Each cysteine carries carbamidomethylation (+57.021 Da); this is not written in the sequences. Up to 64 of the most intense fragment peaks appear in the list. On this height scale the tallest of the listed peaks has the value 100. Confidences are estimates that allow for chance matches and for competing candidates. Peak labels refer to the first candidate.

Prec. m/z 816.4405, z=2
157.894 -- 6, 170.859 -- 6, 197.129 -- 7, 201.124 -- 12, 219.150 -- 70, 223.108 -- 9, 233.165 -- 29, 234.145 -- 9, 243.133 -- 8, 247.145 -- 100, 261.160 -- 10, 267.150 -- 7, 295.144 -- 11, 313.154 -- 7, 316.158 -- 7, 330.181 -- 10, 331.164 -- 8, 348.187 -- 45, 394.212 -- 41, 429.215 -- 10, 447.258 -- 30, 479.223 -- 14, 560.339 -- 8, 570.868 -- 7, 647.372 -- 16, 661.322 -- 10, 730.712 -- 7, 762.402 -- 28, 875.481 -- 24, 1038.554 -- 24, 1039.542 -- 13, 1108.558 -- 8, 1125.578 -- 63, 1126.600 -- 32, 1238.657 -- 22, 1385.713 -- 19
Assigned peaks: [(234.145, "y(2) +SK"), (348.187, "y(3) +N"), (447.258, "y(4) +V"), (560.339, "y(5) +I"), (647.372, "y(6) +S"), (762.402, "y(7) +D"), (875.481, "y(8) +I"), (1038.554, "y(9) +Y"), (1125.578, "y(10) +S"), (1238.657, "y(11) +I"), (1385.713, "y(12) +F"), (247.145, "b(2) +VF"), (394.212, "b(3) +F"), (330.181, "y(3)-H2O"), (331.164, "y(3)-NH3"), (1108.558, "y(10)-NH3"), (219.150, "a(2)"), (201.124, "internal IS"), (233.165, "internal FI-CO"), (261.160, "internal FI"), (267.150, "internal FF-CO"), (295.144, "internal FF")]
Suggested sequence: VFFISYIDSIVNSK - 0.99
Mass error: +3.5 ppm
Bond coverage: 11 of 13

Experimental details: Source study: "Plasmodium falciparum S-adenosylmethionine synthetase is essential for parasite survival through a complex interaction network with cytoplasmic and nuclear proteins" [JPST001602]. Protease used: trypsin. Fragmented by HCD.